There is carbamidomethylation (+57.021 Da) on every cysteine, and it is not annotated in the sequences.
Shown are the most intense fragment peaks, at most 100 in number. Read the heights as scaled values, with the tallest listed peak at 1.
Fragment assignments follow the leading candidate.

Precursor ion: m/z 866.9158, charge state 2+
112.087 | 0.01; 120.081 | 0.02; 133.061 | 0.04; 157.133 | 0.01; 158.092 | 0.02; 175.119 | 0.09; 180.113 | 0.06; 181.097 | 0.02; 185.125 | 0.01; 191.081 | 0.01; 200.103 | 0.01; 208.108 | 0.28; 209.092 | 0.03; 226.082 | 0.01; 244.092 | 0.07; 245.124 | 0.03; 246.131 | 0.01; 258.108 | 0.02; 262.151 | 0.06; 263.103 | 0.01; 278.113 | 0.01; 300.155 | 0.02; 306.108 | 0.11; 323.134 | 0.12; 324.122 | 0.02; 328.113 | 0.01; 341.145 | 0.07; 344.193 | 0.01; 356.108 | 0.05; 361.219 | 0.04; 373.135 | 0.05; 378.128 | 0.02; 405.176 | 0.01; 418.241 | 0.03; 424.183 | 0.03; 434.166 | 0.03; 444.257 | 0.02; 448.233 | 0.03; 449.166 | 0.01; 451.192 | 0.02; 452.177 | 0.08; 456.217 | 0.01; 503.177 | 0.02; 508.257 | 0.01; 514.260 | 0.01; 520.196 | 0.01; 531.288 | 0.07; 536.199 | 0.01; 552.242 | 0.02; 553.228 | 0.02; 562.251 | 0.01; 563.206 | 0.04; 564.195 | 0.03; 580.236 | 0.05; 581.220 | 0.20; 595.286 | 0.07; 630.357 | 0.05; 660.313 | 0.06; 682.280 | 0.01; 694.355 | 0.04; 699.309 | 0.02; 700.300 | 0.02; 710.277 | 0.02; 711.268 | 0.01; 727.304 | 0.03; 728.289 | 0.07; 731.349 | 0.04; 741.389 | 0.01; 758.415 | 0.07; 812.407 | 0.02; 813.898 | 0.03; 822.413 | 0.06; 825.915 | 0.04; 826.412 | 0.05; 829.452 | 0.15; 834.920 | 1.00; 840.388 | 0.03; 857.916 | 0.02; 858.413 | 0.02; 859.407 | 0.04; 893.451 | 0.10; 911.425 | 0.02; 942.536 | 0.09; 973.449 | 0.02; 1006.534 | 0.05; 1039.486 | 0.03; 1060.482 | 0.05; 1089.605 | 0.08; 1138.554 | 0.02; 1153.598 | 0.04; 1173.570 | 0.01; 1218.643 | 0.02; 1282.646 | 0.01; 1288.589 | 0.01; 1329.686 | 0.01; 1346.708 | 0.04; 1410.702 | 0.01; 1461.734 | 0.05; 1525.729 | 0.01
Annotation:
- 175.119: y1
- 262.151: y2
- 361.219: y3
- 508.257: y4
- 595.286: y5
- 694.355: y6
- 822.413: y7
- 893.451: y8
- 1006.534: y9
- 1153.598: y10
- 1282.646: y11
- 1410.702: y12
- 323.134: b3
- 451.192: b4
- 580.236: b5
- 727.304: b6
- 840.388: b7
- 911.425: b8
- 1039.486: b9
- 1138.554: b10
- 158.092: y1-NH3
- 245.124: y2-NH3
- 344.193: y3-NH3
- 444.257: y4-CH4SO
- 531.288: y5-CH4SO
- 630.357: y6-CH4SO
- 758.415: y7-CH4SO
- 829.452: y8-CH4SO
- 942.536: y9-CH4SO
- 1089.605: y10-CH4SO
- 1218.643: y11-CH4SO
- 1346.708: y12-CH4SO
- 208.108: b2-H2O
- 209.092: b2-NH3
- 306.108: b3-NH3
- 434.166: b4-NH3
- 563.206: b5-NH3
- 710.277: b6-NH3
- 552.242: a5
- 699.309: a6
- 834.920: p-CH4SO 2+
- 857.916: p-H2O 2+
- 858.413: p-NH3 2+
- 405.176: QEF internal
- 452.177: PD(-18.01)QE internal
- 112.087: Imm-R-NH3
- 120.081: Imm-F
Sequence: QPD(-18.01)QEFLAQVSM(+15.99)VSR - 50%

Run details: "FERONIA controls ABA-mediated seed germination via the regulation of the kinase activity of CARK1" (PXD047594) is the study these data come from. Material from Arabidopsis thaliana was analysed. Sample conditions: material: immunoprecipitated protein; extract: immunoprecipitation, tryptic digest. Cleaved with trypsin. For these measurements the instrument was Q Exactive HF and fragmentation was done by HCD.